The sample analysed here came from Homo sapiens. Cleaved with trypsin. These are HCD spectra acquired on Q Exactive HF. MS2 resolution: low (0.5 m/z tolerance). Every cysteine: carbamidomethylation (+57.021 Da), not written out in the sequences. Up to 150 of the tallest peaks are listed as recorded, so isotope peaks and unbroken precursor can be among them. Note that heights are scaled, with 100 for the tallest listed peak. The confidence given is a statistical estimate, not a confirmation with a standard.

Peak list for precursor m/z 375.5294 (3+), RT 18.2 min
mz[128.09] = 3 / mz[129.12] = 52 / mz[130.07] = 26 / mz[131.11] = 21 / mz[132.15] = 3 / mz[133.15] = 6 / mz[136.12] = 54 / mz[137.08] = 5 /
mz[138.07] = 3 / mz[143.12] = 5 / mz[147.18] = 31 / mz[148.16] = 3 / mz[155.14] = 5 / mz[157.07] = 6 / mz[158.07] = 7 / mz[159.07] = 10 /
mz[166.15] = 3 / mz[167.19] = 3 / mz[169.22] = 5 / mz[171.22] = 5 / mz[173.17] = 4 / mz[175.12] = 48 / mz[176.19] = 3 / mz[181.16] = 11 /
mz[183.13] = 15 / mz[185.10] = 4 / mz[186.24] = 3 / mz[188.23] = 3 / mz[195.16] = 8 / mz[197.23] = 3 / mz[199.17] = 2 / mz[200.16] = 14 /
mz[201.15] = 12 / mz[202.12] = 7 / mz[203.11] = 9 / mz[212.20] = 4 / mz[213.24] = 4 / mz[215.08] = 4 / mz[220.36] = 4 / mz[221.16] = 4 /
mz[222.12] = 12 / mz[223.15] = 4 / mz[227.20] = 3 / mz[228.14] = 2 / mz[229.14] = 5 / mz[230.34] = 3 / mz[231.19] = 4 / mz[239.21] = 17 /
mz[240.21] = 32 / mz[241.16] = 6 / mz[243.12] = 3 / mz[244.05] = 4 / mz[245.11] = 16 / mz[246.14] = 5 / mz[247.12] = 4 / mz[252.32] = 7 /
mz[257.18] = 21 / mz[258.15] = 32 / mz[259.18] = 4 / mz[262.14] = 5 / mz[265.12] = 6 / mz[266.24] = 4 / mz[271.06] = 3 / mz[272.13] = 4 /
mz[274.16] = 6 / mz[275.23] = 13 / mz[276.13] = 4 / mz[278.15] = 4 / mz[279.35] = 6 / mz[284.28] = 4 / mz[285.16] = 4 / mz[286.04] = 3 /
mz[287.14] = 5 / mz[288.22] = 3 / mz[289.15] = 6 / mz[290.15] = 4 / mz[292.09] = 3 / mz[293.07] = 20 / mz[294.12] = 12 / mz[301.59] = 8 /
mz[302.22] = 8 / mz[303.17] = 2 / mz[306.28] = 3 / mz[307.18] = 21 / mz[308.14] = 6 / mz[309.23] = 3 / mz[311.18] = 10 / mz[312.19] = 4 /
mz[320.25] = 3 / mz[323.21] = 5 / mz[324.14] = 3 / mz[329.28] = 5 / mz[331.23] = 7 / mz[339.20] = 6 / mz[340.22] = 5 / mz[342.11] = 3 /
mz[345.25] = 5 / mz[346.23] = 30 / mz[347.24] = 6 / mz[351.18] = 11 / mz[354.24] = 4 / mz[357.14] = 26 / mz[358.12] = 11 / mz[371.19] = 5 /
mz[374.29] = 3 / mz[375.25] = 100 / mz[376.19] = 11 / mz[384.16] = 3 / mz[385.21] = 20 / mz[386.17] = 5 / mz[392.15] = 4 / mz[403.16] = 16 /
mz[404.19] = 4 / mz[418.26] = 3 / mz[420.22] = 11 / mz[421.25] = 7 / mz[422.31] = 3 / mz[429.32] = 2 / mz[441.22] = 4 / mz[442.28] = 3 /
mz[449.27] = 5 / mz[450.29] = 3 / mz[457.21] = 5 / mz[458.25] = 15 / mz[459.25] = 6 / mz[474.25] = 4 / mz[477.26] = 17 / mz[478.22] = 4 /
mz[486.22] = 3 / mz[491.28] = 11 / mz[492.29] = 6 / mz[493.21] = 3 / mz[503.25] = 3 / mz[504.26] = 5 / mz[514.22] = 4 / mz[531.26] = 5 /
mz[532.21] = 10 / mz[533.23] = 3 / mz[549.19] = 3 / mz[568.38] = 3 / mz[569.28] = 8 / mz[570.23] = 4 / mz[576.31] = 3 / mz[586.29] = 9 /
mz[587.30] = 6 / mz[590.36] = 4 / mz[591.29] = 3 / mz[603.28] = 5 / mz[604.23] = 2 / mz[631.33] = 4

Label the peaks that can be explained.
{"136.12": "imm. Y", "129.12": "y1-H2O or b2++", "147.18": "y1", "346.23": "y3", "257.18": "b2", "239.21": "b2-H2O or y4++", "477.26": "y4", "275.23": "y2", "420.22": "b3", "229.14": "a2", "478.22": "y4 M+1", "576.31": "y5", "549.19": "b4"}

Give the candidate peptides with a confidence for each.
QKYEVMAQK
ID confidence: 0.99

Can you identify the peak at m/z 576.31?
mz=576.31; ion=y5; description=the last 5 residues (VMAQK), charge 1+